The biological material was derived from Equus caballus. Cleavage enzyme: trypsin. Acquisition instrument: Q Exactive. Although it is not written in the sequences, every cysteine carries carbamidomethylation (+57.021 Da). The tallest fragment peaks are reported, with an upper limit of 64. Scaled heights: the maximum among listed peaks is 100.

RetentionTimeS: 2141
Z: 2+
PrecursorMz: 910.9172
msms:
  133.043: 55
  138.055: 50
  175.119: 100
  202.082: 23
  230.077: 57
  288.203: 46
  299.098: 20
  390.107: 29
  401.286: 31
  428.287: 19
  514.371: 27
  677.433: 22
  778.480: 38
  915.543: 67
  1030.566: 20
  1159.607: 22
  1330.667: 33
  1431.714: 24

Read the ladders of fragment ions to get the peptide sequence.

The precursor ion at m/z 910.9172 carries charge 2+, so its neutral mass is 1819.820 Da.

Reading from the C-terminal end, the y series starts at water plus a proton (19.018):
y1 175.119: +156.101 = R
y2 288.203: +113.084 = L/I
y3 401.286: +113.083 = L/I
y4 514.371: +113.085 = L/I
y5 677.433: +163.062 = Y
y6 778.480: +101.047 = T
y7 915.543: +137.063 = H
y8 1030.566: +115.023 = D
y9 1159.607: +129.041 = E
y11 1330.667: +171.060 = a gap consistent with G + N
y12 1431.714: +101.047 = T
Taking the last y ion from MH+ leaves 389.11 = a gap (residues unknown)

b ladder from the N-terminus, baseline proton = 1.007:
b2 230.077: +229.070 = a gap consistent with D + N
b3 390.107: +160.030 = C(+57.02)

Putting the steps together: <229.070>CT<171.060>EDHTYLLLR. This is not a full sequence. Each L may be isoleucine.

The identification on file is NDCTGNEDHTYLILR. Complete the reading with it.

229.070 Da is ND, whose residues add up to 229.070.
171.060 Da is GN, whose residues add up to 171.064.
Whole peptide: calculated 1819.816 Da, measured 1819.820.

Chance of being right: 99%
Annotated peaks: imm(C(cam)) (133.043) | y1 (175.119) | a2 (202.082) | b2 (230.077) | y2 (288.203) | b3 (390.107) | y3 (401.286) | y4 (514.371) | y5 (677.433) | y6 (778.480) | y7 (915.543) | y8 (1030.566) | y9 (1159.607) | y11 (1330.667) | y12 (1431.714)